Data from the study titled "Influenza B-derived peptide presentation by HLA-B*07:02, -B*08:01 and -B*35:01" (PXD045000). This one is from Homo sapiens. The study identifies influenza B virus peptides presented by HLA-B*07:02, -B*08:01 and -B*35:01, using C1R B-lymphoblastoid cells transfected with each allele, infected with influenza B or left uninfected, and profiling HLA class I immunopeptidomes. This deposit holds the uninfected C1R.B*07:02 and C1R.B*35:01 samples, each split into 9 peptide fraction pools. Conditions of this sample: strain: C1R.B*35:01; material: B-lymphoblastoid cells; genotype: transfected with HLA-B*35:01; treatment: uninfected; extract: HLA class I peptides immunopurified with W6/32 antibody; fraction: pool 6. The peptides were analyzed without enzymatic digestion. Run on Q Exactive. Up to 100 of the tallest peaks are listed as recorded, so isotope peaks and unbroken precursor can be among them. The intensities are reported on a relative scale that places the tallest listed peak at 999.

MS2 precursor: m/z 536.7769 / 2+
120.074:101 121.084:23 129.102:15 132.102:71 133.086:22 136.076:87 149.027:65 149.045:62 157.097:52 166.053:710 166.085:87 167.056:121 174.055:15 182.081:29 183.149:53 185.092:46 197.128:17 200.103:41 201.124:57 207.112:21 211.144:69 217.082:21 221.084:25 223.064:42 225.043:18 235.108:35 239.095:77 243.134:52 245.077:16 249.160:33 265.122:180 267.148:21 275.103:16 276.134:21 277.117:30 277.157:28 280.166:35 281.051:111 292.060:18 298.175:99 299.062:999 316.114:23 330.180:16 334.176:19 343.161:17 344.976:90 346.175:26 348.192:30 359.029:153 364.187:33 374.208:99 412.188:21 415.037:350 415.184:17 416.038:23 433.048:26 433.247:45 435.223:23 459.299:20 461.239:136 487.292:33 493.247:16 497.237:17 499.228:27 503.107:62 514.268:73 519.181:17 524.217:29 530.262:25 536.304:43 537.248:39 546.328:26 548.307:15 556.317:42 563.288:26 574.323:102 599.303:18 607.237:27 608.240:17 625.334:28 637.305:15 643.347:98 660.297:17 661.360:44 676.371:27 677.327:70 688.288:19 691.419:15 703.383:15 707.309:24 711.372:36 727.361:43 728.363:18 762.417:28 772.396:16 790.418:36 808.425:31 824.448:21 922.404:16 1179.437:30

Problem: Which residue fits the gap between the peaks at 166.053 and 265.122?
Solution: The interval measures 99.069 and matches valine (V), residue mass 99.068.

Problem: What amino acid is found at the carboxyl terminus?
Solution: It is methionine (M).

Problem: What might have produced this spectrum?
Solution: SPIYLSFVM[+15.9949]
How sure: very high
Other candidates: nothing close

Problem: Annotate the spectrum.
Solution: 136.08 imm Y, 157.10 a2, 166.05 y1, 167.06 y1 iso1, 185.09 b2, 201.12 y2-CH4SO, 265.12 y2, 280.17 b3-H2O, 298.18 b3, 334.18 SFV internal, 346.18 YLS-H2O internal, 348.19 y3-CH4SO, 364.19 YLS internal, 374.21 PIY internal, 412.19 y3, 433.25 a4, 435.22 y4-CH4SO, 461.24 b4, 487.29 PIYL internal, 499.23 y4, 546.33 a5, 548.31 y5-CH4SO, 556.32 b5-H2O, 574.32 b5, 643.35 b6-H2O, 661.36 b6, 711.37 y6-CH4SO, 790.42 b7-H2O, 808.43 b7

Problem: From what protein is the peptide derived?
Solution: Squalene synthase (FDFT1, P37268), residues 383 to 391.